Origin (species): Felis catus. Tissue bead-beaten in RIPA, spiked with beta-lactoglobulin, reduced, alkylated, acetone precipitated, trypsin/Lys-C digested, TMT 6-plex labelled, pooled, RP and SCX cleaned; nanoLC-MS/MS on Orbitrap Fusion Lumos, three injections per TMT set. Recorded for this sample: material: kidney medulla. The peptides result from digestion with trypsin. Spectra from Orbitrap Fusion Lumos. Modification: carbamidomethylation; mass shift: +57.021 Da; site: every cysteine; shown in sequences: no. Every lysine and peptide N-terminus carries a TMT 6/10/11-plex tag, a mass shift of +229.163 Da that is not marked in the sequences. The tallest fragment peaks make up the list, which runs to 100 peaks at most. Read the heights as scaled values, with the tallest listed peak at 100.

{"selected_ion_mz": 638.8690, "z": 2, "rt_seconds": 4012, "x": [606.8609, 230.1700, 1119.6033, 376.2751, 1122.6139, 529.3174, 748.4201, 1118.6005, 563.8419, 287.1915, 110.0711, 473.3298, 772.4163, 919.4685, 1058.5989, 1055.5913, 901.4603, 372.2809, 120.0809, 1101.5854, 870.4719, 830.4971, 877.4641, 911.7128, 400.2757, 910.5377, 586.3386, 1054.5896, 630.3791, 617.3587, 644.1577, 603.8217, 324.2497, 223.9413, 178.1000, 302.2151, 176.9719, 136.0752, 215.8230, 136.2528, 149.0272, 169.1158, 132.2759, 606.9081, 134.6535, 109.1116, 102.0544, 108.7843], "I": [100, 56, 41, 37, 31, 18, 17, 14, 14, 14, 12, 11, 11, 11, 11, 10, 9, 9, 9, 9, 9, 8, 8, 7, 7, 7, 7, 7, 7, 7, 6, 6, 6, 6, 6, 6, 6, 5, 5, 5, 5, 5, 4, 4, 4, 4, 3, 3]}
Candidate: GLEGWEK
Conf.: 99%
PTMs: only the fixed ones | Chemical formula: C53[13C]8H95N11[15N]2O16 | Theoretical neutral mass: 1275.7229 Da | Precursor error: +0.4 ppm | Backbone bonds with an ion: 6 of 6 | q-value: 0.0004
Peak annotations: immonium E at 102.0544, intact tag at 230.1700, b1 at 287.1915, a2 at 372.2809, y1 at 376.2751, b2 at 400.2757, b3 at 529.3174, b4 at 586.3386, y4 at 748.4201, b5 at 772.4163, y5 at 877.4641, b6 at 901.4603